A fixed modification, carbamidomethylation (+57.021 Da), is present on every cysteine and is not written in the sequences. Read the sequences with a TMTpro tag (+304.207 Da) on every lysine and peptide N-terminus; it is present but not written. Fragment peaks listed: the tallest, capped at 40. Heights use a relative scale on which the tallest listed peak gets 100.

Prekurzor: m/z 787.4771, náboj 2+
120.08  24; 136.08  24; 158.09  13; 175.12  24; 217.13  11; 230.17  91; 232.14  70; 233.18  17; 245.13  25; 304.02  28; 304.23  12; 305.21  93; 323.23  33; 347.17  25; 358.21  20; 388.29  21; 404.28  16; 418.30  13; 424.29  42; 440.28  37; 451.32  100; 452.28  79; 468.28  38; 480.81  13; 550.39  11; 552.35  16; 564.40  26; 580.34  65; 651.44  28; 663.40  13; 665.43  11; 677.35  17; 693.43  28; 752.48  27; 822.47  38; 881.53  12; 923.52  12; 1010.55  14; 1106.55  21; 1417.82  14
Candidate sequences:
1. FQLETSLK, probability 99%
Modifications: only the fixed ones | Precursor mass error: +1.5 ppm | Matched intensity: 50% | Bond coverage: 7 of 7 | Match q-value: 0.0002 | Source protein: Aldo-keto reductase family 7 member A3 (Akr7a3, P38918) | Protein positions: 89-96 | Species: Rattus norvegicus | Neutral mass: 1572.940 Da
Fragment assignments: 451.32 (y1); 564.40 (y2); 651.44 (y3); 752.48 (y4); 881.53 (y5); 452.28 (b1); 580.34 (b2); 693.43 (b3); 822.47 (b4); 923.52 (b5); 1010.55 (b6); 424.29 (a1); 552.35 (a2); 665.43 (a3); 120.08 (immonium F); 305.21 (whole tag)

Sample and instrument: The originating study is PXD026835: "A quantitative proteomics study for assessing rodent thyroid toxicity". Organism(s): Rattus norvegicus. Sample conditions: strain: Wistar (RjHan:WI), male; material: liver; fraction: 1. Cleaved with trypsin. Acquired on Q Exactive HF with HCD.